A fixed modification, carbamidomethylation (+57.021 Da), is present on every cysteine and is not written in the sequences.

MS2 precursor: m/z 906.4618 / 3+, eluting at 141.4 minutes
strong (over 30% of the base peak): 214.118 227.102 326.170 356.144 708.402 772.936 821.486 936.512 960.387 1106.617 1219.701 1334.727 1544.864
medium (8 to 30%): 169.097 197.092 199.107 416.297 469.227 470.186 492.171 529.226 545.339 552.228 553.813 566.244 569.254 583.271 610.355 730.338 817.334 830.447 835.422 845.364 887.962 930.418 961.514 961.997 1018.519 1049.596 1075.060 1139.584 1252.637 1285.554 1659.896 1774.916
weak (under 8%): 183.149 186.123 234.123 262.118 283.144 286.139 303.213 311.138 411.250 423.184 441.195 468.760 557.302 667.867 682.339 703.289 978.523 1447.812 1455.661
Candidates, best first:
  VNPEEINFDDPLDIGIDIYELRK (prob. 99%)
Modifications: none
Error: +1.5 ppm
Intensity explained: 82%
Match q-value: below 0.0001
Organism: Aquifex aeolicus
Residues whose order the peaks leave open: V1-N2, P3-E4, N7-F8, R22-K23
Peak identities:
- y9, 1106.617
- PEE internal, 356.144
- y7, 936.512
- y13++, 772.936
- y13, 1544.864
- y10, 1219.701
- DPL internal, 326.170
- PE internal, 227.102
- b2, 214.118
- y5, 708.402
- y6, 821.486
- y11, 1334.727
- y17++, 1018.519
- PEEI internal, 469.227
- y21+++, 835.422
- y21++, 1252.637
- PE-CO internal, 199.107
- PEEIN internal, 583.271
- y18++, 1075.060
- y8, 1049.596
- b2-NH3, 197.092
- y15++, 887.962
- y14++, 830.447
- y19++, 1139.584
- y4, 545.339
- y10++, 610.355
- y3, 416.297
- y9++, 553.813
- PEEINF internal, 730.338
- NFDD internal, 492.171
- y14, 1659.896
- b5-NH3, 552.228
- NPEE internal, 470.186
- b5, 569.254
- y15, 1774.916
- b4-NH3, 423.184
- a2, 186.123
- y6++, 411.250
- y2, 303.213
- DDPL internal, 441.195
- b6, 682.339
- NF internal, 262.118
- DIG internal, 286.139
- y11++, 667.867
- y7++, 468.760
- NF-CO internal, 234.123
- y12, 1447.812

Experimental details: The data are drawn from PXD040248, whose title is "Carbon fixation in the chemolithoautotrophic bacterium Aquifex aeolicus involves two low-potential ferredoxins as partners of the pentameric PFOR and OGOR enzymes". Sample source (organism): Aquifex aeolicus. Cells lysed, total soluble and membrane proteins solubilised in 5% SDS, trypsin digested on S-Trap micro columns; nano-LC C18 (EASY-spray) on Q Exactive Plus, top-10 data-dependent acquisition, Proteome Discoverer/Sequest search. The sample: strain: VF5; material: cells; medium: SME mineral medium with H2/CO2 and thiosulfate; time: late exponential phase; extract: soluble fraction. The peptides result from digestion with trypsin. Dissociation method: HCD.